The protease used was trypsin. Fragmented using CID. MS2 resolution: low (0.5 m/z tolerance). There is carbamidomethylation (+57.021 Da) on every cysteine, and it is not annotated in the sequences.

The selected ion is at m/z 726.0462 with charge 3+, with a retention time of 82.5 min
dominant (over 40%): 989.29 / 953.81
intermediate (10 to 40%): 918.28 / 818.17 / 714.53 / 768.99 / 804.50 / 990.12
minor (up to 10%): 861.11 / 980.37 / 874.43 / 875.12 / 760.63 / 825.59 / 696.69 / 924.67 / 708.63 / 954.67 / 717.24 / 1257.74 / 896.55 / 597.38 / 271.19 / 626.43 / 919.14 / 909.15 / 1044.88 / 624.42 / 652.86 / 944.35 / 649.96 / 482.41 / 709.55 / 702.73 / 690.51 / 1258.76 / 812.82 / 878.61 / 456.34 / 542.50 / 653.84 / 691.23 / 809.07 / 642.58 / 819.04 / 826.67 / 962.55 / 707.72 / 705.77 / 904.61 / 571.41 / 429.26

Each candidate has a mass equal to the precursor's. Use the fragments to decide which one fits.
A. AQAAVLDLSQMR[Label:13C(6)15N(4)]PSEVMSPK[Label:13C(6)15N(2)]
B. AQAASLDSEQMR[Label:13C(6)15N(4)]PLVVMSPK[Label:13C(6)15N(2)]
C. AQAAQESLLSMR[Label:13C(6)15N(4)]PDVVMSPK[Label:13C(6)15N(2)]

B - AQAASLDSEQMR[Label:13C(6)15N(4)]PLVVMSPK[Label:13C(6)15N(2)].

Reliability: high
Annotated peaks: 271.19 b3; 717.24 y12²⁺; 760.63 y13²⁺; 804.50 b15²⁺; 818.17 y14²⁺; 874.43 y15²⁺; 918.28 y16²⁺; 953.81 y17²⁺; 989.29 y18²⁺